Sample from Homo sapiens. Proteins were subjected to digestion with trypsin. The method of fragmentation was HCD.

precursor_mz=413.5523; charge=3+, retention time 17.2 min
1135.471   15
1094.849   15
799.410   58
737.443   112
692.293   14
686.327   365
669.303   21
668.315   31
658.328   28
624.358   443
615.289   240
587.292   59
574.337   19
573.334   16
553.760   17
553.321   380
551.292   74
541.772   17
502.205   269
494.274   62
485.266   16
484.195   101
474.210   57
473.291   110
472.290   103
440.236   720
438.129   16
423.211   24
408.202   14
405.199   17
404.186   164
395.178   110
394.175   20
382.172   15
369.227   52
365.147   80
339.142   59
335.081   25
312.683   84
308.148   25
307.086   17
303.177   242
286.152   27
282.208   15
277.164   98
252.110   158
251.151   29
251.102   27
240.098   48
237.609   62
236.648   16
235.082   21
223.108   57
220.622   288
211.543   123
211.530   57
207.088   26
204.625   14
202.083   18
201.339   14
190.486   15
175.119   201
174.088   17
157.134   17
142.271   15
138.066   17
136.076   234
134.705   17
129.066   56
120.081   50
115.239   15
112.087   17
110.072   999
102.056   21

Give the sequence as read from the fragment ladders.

The precursor, m/z 413.5523 with charge state 3+, has neutral mass 1237.635 Da.

From a start of water plus a proton (19.018), the y ions read from the C-terminal end:
y1 175.119: +156.101 = R
y2 303.177: +128.058 = Q
y3 440.236: +137.059 = H
y4 553.321: +113.085 = L/I
y5 624.358: +71.037 = A
y6 737.443: +113.085 = L/I
Step from the last y ion to MH+: 501.20 = a gap of unknown composition

b ions in order from the N-terminus, measured from a proton (1.007):
b2 252.110: +251.103 = tentatively H + N, order unknown
b3 339.142: +87.032 = S
b4 502.205: +163.063 = Y
b5 615.289: +113.084 = L/I
b6 686.327: +71.038 = A
b7 799.410: +113.083 = L/I
Last b ion to MH+ minus water: 421.22 = a gap of unknown composition

The steps fix (251.103 Da)SYLALHQR, where a mass stands for residues that they leave open. Read L as L or I.

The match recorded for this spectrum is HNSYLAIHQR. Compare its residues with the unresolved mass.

HN weighs 251.102, for the gap of 251.103.
The whole peptide comes to 1237.632 Da, against 1237.635 measured.

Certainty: confident, 99%
What each peak is: 110.072: H immonium, 440.236: y_3, 624.358: y_5, 553.321: y_4, 686.327: b_6, 220.622: y_3++, 502.205: b_4, 303.177: y_2, 615.289: b_5, 136.076: Y immonium, 175.119: y_1, 252.110: b_2, 737.443: y_6, 484.195: b_4-H2O, 277.164: y_4++, 312.683: y_5++, 365.147: internal NSY, 551.292: y_9++, 494.274: y_8++, 587.292: a_5, 339.142: b_3, 799.410: b_7, 223.108: internal SY-CO, 474.210: a_4, 369.227: y_6++, 668.315: b_6-H2O, 251.151: internal IH, 658.328: a_6, 286.152: y_2-NH3, 251.102: internal SY, 308.148: b_5++, 423.211: y_3-NH3, 669.303: b_6-NH3, 235.082: b_2-NH3, 202.083: internal NS, 174.088: internal NS-CO, 112.087: R-NH3 immonium, 485.266: y_8-H2O++